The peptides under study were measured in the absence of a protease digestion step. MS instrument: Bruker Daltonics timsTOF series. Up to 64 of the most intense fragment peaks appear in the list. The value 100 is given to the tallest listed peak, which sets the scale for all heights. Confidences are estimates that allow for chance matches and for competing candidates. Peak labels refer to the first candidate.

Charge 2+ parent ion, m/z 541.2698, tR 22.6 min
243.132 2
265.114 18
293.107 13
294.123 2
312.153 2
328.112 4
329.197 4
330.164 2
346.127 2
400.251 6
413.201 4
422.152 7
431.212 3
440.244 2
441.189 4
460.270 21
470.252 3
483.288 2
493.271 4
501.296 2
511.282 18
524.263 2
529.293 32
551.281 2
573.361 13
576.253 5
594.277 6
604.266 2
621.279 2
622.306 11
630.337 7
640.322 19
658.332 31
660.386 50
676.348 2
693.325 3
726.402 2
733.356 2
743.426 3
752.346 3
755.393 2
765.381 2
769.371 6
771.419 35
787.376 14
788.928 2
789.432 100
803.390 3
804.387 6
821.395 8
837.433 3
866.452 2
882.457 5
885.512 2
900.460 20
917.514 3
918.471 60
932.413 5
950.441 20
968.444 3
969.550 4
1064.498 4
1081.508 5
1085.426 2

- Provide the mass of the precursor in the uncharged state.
  M = (m/z − 1.00728) × 2 = 1080.525 Da.

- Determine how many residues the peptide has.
  Number of residues: 9.

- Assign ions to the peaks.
  460.27 is y4; 573.36 is y5 +L; 660.39 is y6 +S; 789.43 is y7 +E; 918.47 is y8 +E; 293.11 is b2 +YE; 422.15 is b3 +E; 821.40 is b7; 950.44 is b8 +E; 243.13 is y2-H2O; 771.42 is y7-H2O; 900.46 is y8-H2O; 604.27 is b5-H2O; 803.39 is b7-H2O; 932.41 is b8-H2O; 265.11 is a2; 312.15 is int. ESL-H2O; 328.11 is int. EES-H2O; 330.16 is int. ESL; 346.13 is int. EES; 400.25 is int. SLKA

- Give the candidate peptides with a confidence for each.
  YEESLKAEL
Match confidence: near certain, 99%
Also possible: none

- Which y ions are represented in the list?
  y4, y5, y6, y7 and y8.